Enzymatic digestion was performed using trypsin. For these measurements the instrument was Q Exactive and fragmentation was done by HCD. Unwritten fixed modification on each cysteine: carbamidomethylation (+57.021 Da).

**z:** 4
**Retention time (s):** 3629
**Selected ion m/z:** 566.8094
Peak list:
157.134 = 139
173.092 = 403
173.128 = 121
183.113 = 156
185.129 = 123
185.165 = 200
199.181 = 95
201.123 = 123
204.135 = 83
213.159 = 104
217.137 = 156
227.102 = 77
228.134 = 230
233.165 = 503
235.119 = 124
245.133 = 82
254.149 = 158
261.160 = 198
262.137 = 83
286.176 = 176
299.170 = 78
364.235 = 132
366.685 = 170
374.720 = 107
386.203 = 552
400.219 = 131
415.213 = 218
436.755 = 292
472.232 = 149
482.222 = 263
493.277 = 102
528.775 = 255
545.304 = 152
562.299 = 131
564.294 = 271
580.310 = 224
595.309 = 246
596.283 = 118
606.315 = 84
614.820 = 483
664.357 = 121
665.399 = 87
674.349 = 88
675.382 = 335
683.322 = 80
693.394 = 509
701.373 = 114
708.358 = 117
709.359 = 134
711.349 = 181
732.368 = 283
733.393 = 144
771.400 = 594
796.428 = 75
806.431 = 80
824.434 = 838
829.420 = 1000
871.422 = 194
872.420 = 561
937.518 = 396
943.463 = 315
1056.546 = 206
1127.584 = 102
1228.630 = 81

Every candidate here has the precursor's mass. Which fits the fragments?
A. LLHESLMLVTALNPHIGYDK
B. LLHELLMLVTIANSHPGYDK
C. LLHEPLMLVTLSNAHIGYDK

A
Series b and y, matched ions: 22 for A, 4 for B and 7 for C.

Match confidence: 0.99
Fragment matches: int. AL-28 157.134, int. TA 173.092, int. SL-28 173.128, int. SL-18 183.113, int. AL 185.129, int. LV-28 185.165, a2 199.181, int. SL 201.123, int. LV 213.159, int. LM-28 217.137, int. LN 228.134, int. PH 235.119, int. LM 245.133, y2 262.137, int. TAL 286.176, int. ALN 299.170, b3 364.235, y6(2+) 366.685, int. TALN 400.219, y7(2+) 415.213, y8(2+) 472.232, y4 482.222, b4 493.277, y9(2+) 528.775, y10(2+) 564.294, b5 580.310, y5 595.309, y11(2+) 614.820, y12(2+) 664.357, a6 665.399, b6-18 675.382, b6 693.394, y6 732.368, b7-18 806.431, b7 824.434, y7 829.420, b8 937.518, y8 943.463, y9 1056.546, y10 1127.584, y11 1228.630